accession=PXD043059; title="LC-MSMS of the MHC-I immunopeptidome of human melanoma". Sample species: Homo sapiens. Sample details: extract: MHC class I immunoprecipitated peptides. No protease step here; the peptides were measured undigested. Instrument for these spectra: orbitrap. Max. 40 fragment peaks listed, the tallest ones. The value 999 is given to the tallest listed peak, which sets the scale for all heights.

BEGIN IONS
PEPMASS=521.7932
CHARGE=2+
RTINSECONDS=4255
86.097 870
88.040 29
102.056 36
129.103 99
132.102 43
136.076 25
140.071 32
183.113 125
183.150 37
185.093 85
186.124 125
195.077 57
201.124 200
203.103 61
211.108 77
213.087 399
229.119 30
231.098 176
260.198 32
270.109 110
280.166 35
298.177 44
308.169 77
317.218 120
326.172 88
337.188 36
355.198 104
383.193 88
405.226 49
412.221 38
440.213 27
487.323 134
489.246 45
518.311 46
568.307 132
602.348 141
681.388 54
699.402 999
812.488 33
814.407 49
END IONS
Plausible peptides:
- ETIPDGIGKL (near certain, 99%)
Mods: none
Calculated mass: 1041.5706 Da
Share of listed intensity explained: 74%
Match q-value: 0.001
Organism: Homo sapiens
Peak identities:
m/z 86.097: immonium L/I
m/z 88.040: immonium D
m/z 102.056: a1
m/z 132.102: y1
m/z 186.124: int(GK)
m/z 203.103: a2
m/z 213.087: b2-H2O
m/z 231.098: b2
m/z 260.198: y2
m/z 270.109: int(PDG)
m/z 317.218: y3
m/z 326.172: b3-H2O
m/z 383.193: int(IPDG)
m/z 440.213: int(PDGIG)
m/z 487.323: y5
m/z 568.307: int(PDGIGK)
m/z 602.348: y6
m/z 681.388: y7-H2O
m/z 699.402: y7
m/z 812.488: y8